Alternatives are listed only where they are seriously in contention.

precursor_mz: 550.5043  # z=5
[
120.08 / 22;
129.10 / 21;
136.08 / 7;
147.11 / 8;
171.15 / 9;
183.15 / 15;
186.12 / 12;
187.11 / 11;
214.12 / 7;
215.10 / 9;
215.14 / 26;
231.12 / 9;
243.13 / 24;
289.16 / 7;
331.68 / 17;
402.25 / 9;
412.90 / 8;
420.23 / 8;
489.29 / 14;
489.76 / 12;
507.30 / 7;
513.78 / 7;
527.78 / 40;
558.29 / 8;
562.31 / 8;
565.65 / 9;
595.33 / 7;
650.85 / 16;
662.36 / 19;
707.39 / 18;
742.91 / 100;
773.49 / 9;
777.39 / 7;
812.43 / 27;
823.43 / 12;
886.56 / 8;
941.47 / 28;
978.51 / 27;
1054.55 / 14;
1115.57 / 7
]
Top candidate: IEEIRLEGNPIALGKHPNSFIC[Carbamidomethyl]LK (fairly high)
Mods: carbamidomethylation on C22
Theoretical neutral mass: 2747.4793 Da
Explained intensity: 59%
Organism: Mus musculus
Residues the ladder does not order: I1-E2, E3-N9, P10-I11, G14-K15, P17-I21, C22-L23
Peaks accounted for: 147.11 is y1, 420.23 is y3, 978.51 is y8, 489.76 is y8(2+), 1115.57 is y9, 558.29 is y9(2+), 650.85 is y11(2+), 707.39 is y12(2+), 742.91 is y13(2+), 565.65 is y15(3+), 243.13 is b2, 1054.55 is b9, 527.78 is b9(2+), 129.10 is y1-18, 215.14 is a2, 186.12 is internal GK, 120.08 is immonium F
Likely interfering peptide: LKVLATTFDPYLGGR, charge 3, m/z 550.98; its peaks: 289.16 is y3, 402.25 is y4, 662.36 is y6, 777.39 is y7

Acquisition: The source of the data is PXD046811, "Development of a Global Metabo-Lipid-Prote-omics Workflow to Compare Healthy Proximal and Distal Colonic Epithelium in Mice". Sampled organism(s): Mus musculus. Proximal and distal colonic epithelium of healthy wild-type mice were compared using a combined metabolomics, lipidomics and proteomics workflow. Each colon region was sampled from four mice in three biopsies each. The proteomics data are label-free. Proteins were cut into peptides with trypsin. The spectra come from Q Exactive HF-X, and fragmentation was by HCD.